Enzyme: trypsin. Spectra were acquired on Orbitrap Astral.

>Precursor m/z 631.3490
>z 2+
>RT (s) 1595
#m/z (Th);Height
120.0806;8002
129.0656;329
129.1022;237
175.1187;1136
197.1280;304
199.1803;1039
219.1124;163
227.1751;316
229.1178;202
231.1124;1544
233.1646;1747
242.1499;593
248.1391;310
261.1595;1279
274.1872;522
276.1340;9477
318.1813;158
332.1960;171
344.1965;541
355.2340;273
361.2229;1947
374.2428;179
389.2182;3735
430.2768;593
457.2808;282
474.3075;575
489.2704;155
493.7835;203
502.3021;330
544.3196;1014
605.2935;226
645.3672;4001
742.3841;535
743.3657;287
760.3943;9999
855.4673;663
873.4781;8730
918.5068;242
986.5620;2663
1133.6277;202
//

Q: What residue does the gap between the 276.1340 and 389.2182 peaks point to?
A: Observed 113.0842, residue mass 113.0841, matched to leucine or isoleucine (L/I).

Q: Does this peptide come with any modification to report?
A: No, none.

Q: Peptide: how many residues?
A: Peptide length = 12 residues.

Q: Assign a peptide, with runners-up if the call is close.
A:
- GAFLIDTNGVVR	0.99

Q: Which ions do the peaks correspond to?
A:
y7+: 760.3943
b3+: 276.1340
y8+: 873.4781
F immonium: 120.0806
y6+: 645.3672
b4+: 389.2182
y9+: 986.5620
a4+: 361.2229
internal-FL-CO: 233.1646
internal-FL: 261.1595
y1+: 175.1187
internal-LI-CO: 199.1803
y5+: 544.3196
y8-H2O+: 855.4673
y4+: 430.2768
a5+: 474.3075
y7-H2O+: 742.3841
y2+: 274.1872
b5+: 502.3021
b2+: 129.0656
internal-LI: 227.1751
a3+: 248.1391
y7-NH3+: 743.3657
y9++: 493.7835
internal-ID: 229.1178
y10+: 1133.6277
internal-FLI: 374.2428
internal-AFL: 332.1960
internal-AF: 219.1124
internal-FLID: 489.2704

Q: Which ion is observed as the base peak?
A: You are looking at y7+ at m/z 760.3943, which corresponds to the last 7 residues (DTNGVVR), charge 1+.

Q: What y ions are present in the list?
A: y1, y2, y4, y5, y6, y7, y8, y9 and y10.